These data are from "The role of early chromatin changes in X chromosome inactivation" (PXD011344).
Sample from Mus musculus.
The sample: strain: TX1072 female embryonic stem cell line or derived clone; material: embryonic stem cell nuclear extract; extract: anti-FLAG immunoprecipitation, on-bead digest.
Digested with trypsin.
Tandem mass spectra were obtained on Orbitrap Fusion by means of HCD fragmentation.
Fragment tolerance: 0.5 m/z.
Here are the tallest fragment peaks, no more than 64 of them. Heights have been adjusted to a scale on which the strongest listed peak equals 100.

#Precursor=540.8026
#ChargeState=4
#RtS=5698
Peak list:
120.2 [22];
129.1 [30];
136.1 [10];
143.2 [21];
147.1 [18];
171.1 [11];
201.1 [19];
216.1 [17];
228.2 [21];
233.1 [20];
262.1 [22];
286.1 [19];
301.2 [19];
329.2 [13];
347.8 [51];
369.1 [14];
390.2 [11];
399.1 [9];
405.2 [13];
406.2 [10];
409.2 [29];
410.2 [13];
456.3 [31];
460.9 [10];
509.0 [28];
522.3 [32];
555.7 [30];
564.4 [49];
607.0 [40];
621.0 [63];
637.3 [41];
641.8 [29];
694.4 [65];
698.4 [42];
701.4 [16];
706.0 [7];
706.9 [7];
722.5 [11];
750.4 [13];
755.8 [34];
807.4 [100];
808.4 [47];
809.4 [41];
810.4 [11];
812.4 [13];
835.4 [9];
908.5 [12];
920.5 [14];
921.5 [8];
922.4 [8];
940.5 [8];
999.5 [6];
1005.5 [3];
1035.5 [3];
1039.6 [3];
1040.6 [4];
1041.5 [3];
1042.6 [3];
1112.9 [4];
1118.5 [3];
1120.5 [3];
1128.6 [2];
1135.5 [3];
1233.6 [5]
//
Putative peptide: KQSELDKVAQILGIDIFDK
Confidence: firm, 99%
Could also be: none close
Mods: none; Chemical formula: C97H162N24O31; Calculated mass: 2159.1838 Da; Share of listed intensity explained: 41%; Bonds covered: 11 of 18; Species: Mus musculus; Neutral mass: 2159.181 Da; Residues whose order the peaks leave open: K1-D6, K7-A9
Peak annotations:
y1-H2O or b2^2	129.1
y1	147.1
y2	262.1
y3	409.2
y8^2	460.9
y4	522.3
b10^2	564.4
b11^2	621.0
y5	637.3
b6	701.4
b13^2	706.0
y6	750.4
y7	807.4
y7 isotope	808.4
b7-NH3	812.4
y8	920.5
y8 isotope	921.5
b9	999.5